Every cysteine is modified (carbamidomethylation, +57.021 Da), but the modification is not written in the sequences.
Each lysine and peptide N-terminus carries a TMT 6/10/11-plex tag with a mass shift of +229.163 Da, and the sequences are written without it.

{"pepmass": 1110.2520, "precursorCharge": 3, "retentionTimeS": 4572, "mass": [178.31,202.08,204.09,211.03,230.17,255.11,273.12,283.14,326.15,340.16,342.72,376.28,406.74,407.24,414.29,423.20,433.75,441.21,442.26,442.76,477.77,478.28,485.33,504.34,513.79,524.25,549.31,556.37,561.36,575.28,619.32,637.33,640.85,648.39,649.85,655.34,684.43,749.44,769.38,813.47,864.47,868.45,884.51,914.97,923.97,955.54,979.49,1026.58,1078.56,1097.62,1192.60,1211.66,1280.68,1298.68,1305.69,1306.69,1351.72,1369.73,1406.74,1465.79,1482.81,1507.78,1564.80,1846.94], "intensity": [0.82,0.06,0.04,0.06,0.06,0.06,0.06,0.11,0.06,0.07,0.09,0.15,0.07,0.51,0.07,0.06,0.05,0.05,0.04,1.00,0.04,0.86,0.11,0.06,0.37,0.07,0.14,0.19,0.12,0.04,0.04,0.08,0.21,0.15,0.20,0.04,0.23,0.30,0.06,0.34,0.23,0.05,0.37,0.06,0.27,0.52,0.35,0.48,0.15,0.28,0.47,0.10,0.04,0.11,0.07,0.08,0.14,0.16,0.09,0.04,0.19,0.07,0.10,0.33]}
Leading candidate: ALAAQEAAAANSAIPGQGTTINVDDTSGGAK
Estimated confidence: 0.99
Theoretical neutral mass: 3327.7312 Da; Error: +0.9 ppm; Cleavages seen: 26 of 30; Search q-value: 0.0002; Order not fixed by the main ion series: A1-L2, P15-Q17, G29-A30
Peak assignments:
955.54 b8
1026.58 b9
1192.60 y10
884.51 b7
979.49 y8
813.47 b6
1846.94 y17
749.44 y6
1097.62 b10
923.97 y17^2
864.47 y7
684.43 b5
556.37 b4
1482.81 b14
1369.73 b13
376.28 y1
648.39 y5
1078.56 y9
1351.72 b13-18
561.36 y4
485.33 b3
283.14 internal-PGQ
1298.68 b12
1564.80 y14
1211.66 b11
1406.74 y12
1306.69 y11+i
1305.69 y11
414.29 b2
1507.78 y13
340.16 internal-PGQG
255.11 internal-ANS-18
914.97 y17-18^2
504.34 y3
230.17 tag ion
273.12 internal-ANS
202.08 internal-NS
441.21 internal-PGQGT
1280.68 b12-18
1465.79 b14-17

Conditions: Organism of origin: Arabidopsis thaliana. The sample: strain: Col-4; material: seedlings; genotype: wild type; medium: half-strength Murashige and Skoog, 1% sucrose, agar; fraction: 5. The peptides come from proteins digested with trypsin. Fragmentation: HCD; instrument: Orbitrap Fusion Lumos.